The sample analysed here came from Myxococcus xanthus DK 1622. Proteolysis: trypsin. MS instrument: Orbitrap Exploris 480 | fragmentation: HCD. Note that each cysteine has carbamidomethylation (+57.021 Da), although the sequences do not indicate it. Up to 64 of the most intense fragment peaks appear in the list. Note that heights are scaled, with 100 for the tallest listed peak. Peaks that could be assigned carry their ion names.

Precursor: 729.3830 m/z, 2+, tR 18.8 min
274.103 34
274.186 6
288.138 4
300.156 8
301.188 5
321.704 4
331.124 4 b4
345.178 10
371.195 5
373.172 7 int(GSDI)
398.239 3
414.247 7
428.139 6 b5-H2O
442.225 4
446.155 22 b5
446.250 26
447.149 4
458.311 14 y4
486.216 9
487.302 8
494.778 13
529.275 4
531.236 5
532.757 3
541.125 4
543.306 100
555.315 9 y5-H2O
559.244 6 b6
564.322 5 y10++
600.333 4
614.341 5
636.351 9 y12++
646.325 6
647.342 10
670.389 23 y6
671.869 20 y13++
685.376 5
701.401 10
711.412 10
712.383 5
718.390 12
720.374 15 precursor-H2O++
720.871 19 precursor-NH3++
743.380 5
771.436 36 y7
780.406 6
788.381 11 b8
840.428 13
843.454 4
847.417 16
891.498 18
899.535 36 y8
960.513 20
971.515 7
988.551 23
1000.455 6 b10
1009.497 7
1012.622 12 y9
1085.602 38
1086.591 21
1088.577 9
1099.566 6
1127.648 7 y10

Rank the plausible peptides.
* DAGSDIKTPDVIAR 0.99